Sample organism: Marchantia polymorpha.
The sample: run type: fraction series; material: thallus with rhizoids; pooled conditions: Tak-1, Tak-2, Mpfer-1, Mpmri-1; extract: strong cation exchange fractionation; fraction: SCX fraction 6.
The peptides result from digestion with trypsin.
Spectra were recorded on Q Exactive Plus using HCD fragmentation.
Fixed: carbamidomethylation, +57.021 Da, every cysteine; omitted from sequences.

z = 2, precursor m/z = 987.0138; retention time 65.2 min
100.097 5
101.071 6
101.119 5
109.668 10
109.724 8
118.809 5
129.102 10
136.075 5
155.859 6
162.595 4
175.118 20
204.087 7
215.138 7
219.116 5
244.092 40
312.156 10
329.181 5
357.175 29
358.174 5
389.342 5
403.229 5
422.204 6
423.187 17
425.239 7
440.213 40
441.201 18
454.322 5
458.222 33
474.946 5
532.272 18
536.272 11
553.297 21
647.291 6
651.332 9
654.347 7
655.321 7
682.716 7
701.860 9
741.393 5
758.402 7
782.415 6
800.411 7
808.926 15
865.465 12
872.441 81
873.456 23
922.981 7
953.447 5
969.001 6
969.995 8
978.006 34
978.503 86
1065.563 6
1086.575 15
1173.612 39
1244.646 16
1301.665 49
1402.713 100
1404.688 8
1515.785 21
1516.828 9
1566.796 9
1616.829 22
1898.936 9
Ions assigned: y13 at 1402.713, prec-NH3^2+ at 978.503, y7 at 872.441, y12 at 1301.665, b2 at 244.092, b4-H2O at 440.213, y10 at 1173.612, prec-H2O^2+ at 978.006, b4 at 458.222, b3 at 357.175, y15 at 1616.829, b5-H2O at 553.297, y14 at 1515.785, y1 at 175.118, b4-NH3 at 441.201, y4 at 532.272, y11 at 1244.646, y9 at 1086.575, y15^2+ at 808.926, y16^2+ at 865.465, y13^2+ at 701.860, y12^2+ at 651.332, internal-IT at 215.138, b6-NH3 at 655.321, y17^2+ at 922.981, y14^2+ at 758.402, b6-H2O at 654.347, b8 at 800.411, y5 at 647.291, a1 at 101.071, a3 at 329.181, y3 at 403.229
Proposed peptides:
1. QDITITGASTLPKDEVER (confidence 99%)
Chemical formula: C83H141N23O32; Matched intensity: 77%; Bond coverage: 14 of 17; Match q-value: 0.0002